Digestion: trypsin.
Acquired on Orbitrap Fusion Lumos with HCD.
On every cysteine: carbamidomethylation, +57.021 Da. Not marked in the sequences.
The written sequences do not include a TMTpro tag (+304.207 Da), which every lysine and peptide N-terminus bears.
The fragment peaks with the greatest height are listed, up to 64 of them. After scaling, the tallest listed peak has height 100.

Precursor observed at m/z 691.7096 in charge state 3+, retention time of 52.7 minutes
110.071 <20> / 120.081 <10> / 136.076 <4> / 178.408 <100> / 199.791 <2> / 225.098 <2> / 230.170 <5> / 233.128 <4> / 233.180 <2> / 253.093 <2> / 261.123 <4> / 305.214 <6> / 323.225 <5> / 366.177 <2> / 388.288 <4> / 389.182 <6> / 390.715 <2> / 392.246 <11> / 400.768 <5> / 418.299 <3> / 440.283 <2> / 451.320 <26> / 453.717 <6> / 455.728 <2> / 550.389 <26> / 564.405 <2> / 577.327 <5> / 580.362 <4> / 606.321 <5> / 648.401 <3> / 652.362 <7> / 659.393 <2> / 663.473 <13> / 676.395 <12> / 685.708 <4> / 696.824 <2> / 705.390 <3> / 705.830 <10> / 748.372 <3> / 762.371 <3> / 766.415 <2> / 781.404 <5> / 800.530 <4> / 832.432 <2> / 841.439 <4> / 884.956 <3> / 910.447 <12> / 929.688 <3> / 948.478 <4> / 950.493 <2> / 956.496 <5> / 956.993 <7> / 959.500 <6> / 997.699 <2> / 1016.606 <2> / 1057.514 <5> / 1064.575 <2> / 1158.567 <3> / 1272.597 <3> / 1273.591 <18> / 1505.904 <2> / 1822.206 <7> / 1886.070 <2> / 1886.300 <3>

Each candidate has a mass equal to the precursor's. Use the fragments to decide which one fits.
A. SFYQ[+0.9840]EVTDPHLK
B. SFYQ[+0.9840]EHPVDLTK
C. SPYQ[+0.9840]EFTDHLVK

Answer: C (SPYQ[+0.9840]EFTDHLVK).

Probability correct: 0.99
Ions assigned:
- Imm-H, 110.071
- Imm-F, 120.081
- Imm-Y, 136.076
- internal DH-CO, 225.098
- internal PY-CO, 233.128
- internal DH, 253.093
- internal PY, 261.123
- cleaved tag, 305.214
- internal DHL, 366.177
- b1, 392.246
- y4++, 400.768
- y1, 451.320
- y2, 550.389
- b3, 652.362
- y3, 663.473
- p-H2O+++, 685.708
- b9-H2O++, 696.824
- b9++, 705.830
- b10++, 762.371
- b4, 781.404
- y4, 800.530
- y11-H2O++, 832.432
- y11++, 841.439
- b5, 910.447
- y6, 1016.606
- b6, 1057.514
- b7, 1158.567
- b8, 1273.591